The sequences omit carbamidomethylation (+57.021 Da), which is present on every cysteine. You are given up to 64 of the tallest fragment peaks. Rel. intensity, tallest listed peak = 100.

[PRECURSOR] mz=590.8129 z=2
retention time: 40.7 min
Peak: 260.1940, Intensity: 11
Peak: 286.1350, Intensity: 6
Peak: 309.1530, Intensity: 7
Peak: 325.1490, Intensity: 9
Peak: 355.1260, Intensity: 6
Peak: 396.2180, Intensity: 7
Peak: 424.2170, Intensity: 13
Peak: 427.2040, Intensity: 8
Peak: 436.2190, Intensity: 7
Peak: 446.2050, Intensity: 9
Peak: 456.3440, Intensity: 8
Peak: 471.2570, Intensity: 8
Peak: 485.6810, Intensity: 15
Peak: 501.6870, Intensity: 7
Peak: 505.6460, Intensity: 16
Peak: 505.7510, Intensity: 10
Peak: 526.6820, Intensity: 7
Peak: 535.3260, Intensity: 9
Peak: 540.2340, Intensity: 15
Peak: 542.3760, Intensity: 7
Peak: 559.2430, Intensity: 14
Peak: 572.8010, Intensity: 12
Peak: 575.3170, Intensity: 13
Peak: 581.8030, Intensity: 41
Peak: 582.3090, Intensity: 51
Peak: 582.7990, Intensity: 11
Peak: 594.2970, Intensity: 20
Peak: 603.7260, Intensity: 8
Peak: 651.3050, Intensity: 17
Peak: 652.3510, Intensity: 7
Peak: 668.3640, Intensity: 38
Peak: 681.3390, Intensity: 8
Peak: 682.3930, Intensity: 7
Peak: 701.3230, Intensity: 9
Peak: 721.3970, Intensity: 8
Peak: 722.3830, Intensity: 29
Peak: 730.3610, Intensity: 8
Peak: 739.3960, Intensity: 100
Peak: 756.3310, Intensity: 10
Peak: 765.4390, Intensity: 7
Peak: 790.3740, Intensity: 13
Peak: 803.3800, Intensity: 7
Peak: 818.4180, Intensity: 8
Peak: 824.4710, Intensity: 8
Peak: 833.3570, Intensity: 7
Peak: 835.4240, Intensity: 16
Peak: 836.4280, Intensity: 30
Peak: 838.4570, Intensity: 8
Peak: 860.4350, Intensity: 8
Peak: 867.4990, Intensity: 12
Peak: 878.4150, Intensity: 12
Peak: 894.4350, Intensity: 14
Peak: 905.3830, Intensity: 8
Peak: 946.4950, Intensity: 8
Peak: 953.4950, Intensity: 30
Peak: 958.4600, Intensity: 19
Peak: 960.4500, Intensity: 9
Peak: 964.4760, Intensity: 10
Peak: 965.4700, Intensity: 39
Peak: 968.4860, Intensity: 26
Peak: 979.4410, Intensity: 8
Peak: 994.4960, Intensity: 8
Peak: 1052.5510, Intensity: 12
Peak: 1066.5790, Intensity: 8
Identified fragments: y2 (260.1940), y6 (668.3640), y7 (739.3960), y8 (838.4570), y9 (953.4950), y10 (1052.5510), y7-H2O (721.3970), y7-NH3 (722.3830), b3-H2O (325.1490), b4-H2O (424.2170), p-H2O^2 (581.8030), p-NH3^2 (582.3090)
Top hit: QVDVAAYSSLK (99%)
Modified residues: none
Elemental formula: C52H85N13O18
Error: -2.0 ppm
Backbone bonds with an ion: 6 of 10
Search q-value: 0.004

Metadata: The protease used was trypsin. Instrument of acquisition: timsTOF Pro.